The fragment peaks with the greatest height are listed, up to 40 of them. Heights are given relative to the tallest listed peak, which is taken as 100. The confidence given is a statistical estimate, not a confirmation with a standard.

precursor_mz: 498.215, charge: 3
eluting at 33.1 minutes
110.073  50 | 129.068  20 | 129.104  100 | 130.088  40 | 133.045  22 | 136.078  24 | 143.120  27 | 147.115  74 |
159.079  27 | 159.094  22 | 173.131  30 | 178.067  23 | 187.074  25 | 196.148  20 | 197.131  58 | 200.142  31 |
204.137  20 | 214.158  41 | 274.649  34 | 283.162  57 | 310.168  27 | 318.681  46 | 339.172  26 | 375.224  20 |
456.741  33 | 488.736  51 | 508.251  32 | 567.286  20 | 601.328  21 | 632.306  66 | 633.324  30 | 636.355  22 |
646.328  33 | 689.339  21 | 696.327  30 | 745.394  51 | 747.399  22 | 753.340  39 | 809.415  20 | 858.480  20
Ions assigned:
* 147.115 = y1
* 646.328 = y5
* 130.088 = y1-NH3
* 133.045 = a1
* 110.073 = immonium H
* 159.094 = immonium W
Best match: C(+57.02)QFC(+57.02)HNPDTWK
Posterior probability: 60%

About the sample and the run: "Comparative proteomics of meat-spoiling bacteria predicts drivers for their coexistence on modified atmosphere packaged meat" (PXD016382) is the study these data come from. Five meat-spoiling bacteria (Brochothrix thermosphacta and four lactic acid bacteria of the genera Carnobacterium and Leuconostoc) were grown in a meat simulation medium under constant aeration with air, 100% N2, 30% CO2/70% O2 or 30% CO2/70% N2. The study asks how oxygen and carbon dioxide reshape each species' proteome, using label-free quantitative proteomics of exponential-phase cells from triplicate cultures. Protein cleavage by trypsin. The mass spectrometer used was Q Exactive HF-X, with HCD as the fragmentation method.